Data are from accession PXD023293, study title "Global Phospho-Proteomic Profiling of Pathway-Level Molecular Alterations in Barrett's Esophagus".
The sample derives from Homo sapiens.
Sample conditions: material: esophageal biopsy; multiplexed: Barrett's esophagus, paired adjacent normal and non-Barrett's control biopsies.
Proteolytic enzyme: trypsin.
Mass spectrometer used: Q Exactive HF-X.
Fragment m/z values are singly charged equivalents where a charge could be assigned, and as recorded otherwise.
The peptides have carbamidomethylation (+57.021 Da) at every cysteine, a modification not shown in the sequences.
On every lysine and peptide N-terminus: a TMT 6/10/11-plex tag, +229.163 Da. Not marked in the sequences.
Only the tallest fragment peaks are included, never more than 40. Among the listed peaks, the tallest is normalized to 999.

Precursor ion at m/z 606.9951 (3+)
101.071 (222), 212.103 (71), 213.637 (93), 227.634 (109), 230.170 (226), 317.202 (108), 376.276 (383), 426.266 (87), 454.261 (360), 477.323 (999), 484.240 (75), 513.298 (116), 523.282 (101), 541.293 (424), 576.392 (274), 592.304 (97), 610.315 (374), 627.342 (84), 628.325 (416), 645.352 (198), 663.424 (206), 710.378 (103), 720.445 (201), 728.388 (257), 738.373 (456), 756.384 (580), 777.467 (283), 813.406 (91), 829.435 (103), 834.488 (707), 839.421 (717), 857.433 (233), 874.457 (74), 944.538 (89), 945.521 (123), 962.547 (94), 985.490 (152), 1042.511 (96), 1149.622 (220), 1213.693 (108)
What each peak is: 101.071: imm(Q), 227.634: b2^2+, 230.170: intact tag, 317.202: b1, 376.276: y1, 426.266: a2, 454.261: b2, 477.323: y2, 484.240: b7-18^2+, 513.298: a3, 523.282: b3-18, 541.293: b3, 576.392: y3, 610.315: b4-18, 628.325: b4, 663.424: y4, 720.445: y5, 728.388: a5, 738.373: b5-18, 756.384: b5, 777.467: y6, 829.435: a6, 834.488: y7, 839.421: b6-18, 857.433: b6, 944.538: y8-18, 945.521: y8-17, 962.547: y8, 985.490: b7, 1042.511: b8
Suggested sequence: SHSSQTQGGGSVTK
Probability correct: 99%
Alternatives: n/a
Chemical formula: C69[13C]8H129N21[15N]2O27; Precursor mass error: -0.1 ppm; Bond coverage: 13 of 13; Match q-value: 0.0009; Taxon: Homo sapiens; Precursor neutral mass: 1817.963 Da; Termini: one end was not made by the enzyme; Order taken from the database: none